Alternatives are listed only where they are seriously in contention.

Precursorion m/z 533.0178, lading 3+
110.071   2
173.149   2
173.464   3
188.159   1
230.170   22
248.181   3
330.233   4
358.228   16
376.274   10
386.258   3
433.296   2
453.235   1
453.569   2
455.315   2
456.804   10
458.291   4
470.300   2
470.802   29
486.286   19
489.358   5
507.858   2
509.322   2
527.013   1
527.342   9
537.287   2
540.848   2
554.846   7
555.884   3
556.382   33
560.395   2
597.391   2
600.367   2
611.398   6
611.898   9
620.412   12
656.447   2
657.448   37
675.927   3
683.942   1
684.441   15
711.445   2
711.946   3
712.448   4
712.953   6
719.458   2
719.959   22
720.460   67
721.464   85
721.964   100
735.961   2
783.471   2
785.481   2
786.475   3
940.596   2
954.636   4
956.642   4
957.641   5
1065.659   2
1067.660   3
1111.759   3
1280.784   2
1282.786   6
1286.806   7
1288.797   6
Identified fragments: 657.448 = y4+, 556.382 = y6++, 470.802 = b4++, 230.170 = whole tag, 486.286 = b2+, 358.228 = b1+, 620.412 = y7++, 376.274 = y1+, 527.342 = prec-NH3+++, 611.898 = y7-NH3++, 554.846 = b6++, 489.358 = y2+, 458.291 = a2+, 330.233 = a1+, 1111.759 = y6+, 560.395 = y3+, 940.596 = b4+, 507.858 = y5++, 527.013 = prec-H2O+++
Hits:
1) [+229.1629]-QQPK[+229.1629]PALK[+229.1629] (99%)
Modifications: a TMT 6/10/11-plex tag on the N-terminus, a TMT 6/10/11-plex tag on K4 and a TMT 6/10/11-plex tag on K8
Calculated monoisotopic mass: 1596.0331 Da
Error: -1.0 ppm
Share of listed intensity explained: 36%
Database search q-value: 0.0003
Organism: Chaetomium thermophilum

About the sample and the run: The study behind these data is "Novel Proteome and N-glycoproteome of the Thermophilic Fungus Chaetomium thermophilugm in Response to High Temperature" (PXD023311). Species sampled: Thermochaetoides thermophila. Sample details: strain: CGMCC 3.17990; material: mycelium; medium: CCM medium; time: 3 days growth; temperature: 30, 50 and 55 °C mixed in one TMT set; fraction: 7. enzyme=trypsin. Instrument = Q Exactive Plus; fragmentation = HCD.